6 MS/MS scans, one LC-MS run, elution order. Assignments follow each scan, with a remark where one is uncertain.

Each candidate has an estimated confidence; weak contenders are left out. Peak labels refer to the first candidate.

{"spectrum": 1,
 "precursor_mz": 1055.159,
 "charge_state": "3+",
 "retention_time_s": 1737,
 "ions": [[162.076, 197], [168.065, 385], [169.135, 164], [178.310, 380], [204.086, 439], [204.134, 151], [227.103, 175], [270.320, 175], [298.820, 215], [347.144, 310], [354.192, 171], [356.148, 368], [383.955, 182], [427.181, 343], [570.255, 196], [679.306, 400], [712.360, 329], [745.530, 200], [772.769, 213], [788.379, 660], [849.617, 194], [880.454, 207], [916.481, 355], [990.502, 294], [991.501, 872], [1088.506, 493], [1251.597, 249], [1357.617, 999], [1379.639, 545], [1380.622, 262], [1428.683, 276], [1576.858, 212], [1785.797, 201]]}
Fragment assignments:
* 204.134 = y2
* 788.379 = y7
* 916.481 = y8
* 1088.506 = y10
* 1357.617 = y13
* 679.306 = y13^2+
* 1428.683 = y14
* 712.360 = b7
* 880.454 = b9
* 1251.597 = b14
* 1379.639 = b15
* 991.501 = b10-H2O
* 169.135 = a2
* 227.103 = int PE
* 427.181 = int PEEA
* 570.255 = int PGDGDK
Match: VPQGSKDPAEGGGAQPEEAPGDGDKPEETQGK at M+1 (0.90)
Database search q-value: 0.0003 | Precursor neutral mass: 3162.455 Da (M+1 peak)

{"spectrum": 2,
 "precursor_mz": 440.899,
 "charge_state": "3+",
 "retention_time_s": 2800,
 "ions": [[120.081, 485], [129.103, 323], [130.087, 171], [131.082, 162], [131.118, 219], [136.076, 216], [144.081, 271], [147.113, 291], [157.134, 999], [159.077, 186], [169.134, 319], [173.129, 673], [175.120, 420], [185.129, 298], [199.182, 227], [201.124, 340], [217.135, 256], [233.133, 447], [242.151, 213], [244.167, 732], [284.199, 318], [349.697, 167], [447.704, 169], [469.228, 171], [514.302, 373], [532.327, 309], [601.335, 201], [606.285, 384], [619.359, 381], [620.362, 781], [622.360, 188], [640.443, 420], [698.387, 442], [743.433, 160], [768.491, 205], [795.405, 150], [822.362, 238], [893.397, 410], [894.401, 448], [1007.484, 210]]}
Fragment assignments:
* 175.120 = y1
* 469.228 = y3
* 606.285 = y4
* 822.362 = y6
* 893.397 = y7
* 201.124 = b2
* 173.129 = a2
* 136.076 = imm(Y)
* 894.401 = y7 iso1
Match: LSIIATDHMYR at M+1 (0.99)
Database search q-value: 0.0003 | Precursor neutral mass: 1319.675 Da (M+1 peak)

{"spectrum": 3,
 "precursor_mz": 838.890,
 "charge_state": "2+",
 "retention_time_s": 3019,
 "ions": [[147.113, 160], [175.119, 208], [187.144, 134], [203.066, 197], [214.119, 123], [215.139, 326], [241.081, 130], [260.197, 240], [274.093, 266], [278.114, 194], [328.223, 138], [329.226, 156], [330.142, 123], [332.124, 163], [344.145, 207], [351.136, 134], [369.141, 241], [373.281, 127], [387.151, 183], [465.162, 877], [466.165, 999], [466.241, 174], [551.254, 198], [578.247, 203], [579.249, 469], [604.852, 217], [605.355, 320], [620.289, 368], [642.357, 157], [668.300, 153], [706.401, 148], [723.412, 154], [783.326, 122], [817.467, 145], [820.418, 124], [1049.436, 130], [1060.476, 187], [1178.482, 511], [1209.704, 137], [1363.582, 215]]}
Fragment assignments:
* 175.119 = y1
* 466.241 = y3
* 668.300 = y5
* 783.326 = y6
* 579.249 = y9-NH3^2+
Match: QALSTDYLDSDYQR at M+2 (0.65)
Precursor neutral mass: 1675.765 Da (M+2 peak)

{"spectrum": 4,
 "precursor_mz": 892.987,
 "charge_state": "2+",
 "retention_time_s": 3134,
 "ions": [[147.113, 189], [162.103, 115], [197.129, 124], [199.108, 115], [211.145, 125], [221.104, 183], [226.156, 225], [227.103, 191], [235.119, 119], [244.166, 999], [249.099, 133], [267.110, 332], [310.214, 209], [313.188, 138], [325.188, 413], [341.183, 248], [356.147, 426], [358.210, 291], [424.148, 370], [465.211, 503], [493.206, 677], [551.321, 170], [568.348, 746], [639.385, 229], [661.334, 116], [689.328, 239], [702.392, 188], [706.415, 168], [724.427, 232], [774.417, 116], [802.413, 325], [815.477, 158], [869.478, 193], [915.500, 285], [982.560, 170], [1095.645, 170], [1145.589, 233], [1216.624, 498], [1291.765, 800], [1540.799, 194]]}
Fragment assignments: -
Match: unknown
Precursor neutral mass: 1783.959 Da

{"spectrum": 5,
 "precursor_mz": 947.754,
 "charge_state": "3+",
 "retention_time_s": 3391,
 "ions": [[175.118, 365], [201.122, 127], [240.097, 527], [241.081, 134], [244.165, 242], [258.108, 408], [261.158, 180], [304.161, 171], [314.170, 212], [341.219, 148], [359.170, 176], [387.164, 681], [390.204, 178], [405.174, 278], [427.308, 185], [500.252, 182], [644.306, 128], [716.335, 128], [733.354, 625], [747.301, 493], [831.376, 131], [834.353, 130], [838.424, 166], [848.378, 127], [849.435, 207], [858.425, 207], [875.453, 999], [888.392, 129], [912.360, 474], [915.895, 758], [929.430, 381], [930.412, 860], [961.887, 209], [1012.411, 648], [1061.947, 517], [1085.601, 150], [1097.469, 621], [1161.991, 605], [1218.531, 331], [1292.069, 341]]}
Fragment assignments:
* 175.118 = y1
* 304.161 = y2
* 733.354 = y6
* 848.378 = y7
* 747.301 = y12^2+
* 912.360 = y16^2+
* 961.887 = y17^2+
* 1012.411 = y18^2+
* 1061.947 = y19^2+
* 1097.469 = y20^2+
* 1161.991 = y21^2+
* 1218.531 = y22^2+
* 1292.069 = y23^2+
* 258.108 = b2
* 405.174 = b3
* 716.335 = y6-NH3
* 240.097 = b2-H2O
* 241.081 = b2-NH3
* 387.164 = b3-H2O
* 500.252 = b4-H2O
* 201.122 = int VT
* 261.158 = int FL
* 314.170 = int LEA
Match: EQFLEAVTVSAGDEEEEEDGSREER at M+1 (0.99)
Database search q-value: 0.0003 | Precursor neutral mass: 2840.240 Da (M+1 peak)

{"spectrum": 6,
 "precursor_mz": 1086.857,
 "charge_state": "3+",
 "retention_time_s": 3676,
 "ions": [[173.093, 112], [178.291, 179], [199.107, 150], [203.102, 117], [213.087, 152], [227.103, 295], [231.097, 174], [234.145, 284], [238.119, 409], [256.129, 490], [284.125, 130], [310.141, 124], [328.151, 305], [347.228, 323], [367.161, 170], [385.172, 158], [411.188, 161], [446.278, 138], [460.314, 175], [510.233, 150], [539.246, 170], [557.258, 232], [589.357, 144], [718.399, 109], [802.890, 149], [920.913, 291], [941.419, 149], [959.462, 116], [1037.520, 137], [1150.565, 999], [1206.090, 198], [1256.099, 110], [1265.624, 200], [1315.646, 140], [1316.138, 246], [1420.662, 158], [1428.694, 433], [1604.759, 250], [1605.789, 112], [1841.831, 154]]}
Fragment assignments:
* 234.145 = y2
* 347.228 = y3
* 460.314 = y4
* 589.357 = y5
* 718.399 = y6
* 1604.759 = y14
* 802.890 = y14^2+
* 959.462 = y17^2+
* 1037.520 = y19^2+
* 1150.565 = y21^2+
* 1315.646 = y24^2+
* 1428.694 = y26^2+
* 173.093 = b2
* 1206.090 = y22-NH3^2+
* 1256.099 = y23-H2O^2+
* 256.129 = b3-H2O
* 385.172 = b4-H2O
* 941.419 = b9-H2O
* 199.107 = int EP-CO
* 203.102 = int TT
* 213.087 = int TE-H2O
* 227.103 = int EP
* 231.097 = int TE
* 284.125 = int PEG
* 310.141 = int TEP-H2O
* 328.151 = int TEP
* 557.258 = int PETTQ
* 1316.138 = y24^2+ iso1
Match: ATTEPETTQPEGVVVN(deam)GREDEQTAEEILSK (0.90)
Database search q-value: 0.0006 | Precursor neutral mass: 3257.549 Da

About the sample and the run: Sample source (organism): Zalophus californianus. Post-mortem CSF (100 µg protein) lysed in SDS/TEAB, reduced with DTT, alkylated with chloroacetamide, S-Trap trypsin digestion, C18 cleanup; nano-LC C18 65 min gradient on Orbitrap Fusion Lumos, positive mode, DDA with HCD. Sample conditions: material: cerebrospinal fluid; setting: stranded animals in rehabilitation, collected post-mortem. The protease here was trypsin. Source instrument: Orbitrap Fusion Lumos.